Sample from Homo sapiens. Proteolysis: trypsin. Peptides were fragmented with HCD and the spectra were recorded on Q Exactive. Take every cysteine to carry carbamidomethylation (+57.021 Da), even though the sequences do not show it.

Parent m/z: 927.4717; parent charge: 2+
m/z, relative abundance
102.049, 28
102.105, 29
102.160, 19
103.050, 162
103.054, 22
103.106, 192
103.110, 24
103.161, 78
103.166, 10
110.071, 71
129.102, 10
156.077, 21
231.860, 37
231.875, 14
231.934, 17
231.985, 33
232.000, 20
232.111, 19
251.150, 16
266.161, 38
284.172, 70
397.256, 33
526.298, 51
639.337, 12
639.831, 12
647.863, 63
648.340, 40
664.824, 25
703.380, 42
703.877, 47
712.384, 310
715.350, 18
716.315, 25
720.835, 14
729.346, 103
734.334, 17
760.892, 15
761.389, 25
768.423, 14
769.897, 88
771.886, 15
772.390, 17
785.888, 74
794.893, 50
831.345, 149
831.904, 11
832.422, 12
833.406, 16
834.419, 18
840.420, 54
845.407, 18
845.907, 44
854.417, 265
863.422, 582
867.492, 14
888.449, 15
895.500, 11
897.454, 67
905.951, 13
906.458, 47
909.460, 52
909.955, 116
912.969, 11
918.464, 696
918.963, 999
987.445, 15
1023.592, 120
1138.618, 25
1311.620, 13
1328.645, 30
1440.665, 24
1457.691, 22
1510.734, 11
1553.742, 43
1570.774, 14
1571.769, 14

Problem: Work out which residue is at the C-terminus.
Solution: That is lysine (K).

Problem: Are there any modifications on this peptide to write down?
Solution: Nope.

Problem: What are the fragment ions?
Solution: 284.17: y2 +HK, 397.26: y3 +L, 526.30: y4 +E, 768.42: y6 +LE, 867.49: y7 +V, 1023.59: y8 +R, 1138.62: y9 +D, 647.86: y10^2 +R, 712.38: y11^2 +E, 769.90: y12^2 +D, 834.42: y13^2 +E, 716.32: b6, 831.35: b7 +D, 987.45: b8 +R, 1328.65: b11 +VLE, 664.82: b11^2, 1457.69: b12 +E, 729.35: b12^2, 1570.77: b13 +L, 785.89: b13^2, 854.42: b14^2 +H, 129.10: y1-H2O, 266.16: y2-H2O, 703.38: y11-H2O^2, 703.88: y11-NH3^2, 760.89: y12-H2O^2, 761.39: y12-NH3^2, 1311.62: b11-NH3, 1440.67: b12-NH3, 720.84: b12-NH3^2, 1553.74: b13-NH3, 845.41: b14-H2O^2, 845.91: b14-NH3^2, 918.46: prec-H2O^2, 918.96: prec-NH3^2, 251.15: int. LH, 110.07: Imm-H, 1571.77: b13 iso1

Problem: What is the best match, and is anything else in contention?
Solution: VSEDERDRVLEELHK
Estimated confidence: 99%
Close rivals: -

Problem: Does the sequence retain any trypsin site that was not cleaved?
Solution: 2, C-terminal to R6 and R8.

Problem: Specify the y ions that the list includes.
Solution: y2, y3, y4, y6, y7, y8, y9, y10, y11, y12 and y13.

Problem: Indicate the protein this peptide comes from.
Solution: Isoform 6 of Tropomyosin alpha-1 chain (TPM1, P09493-6), residues 52 to 66.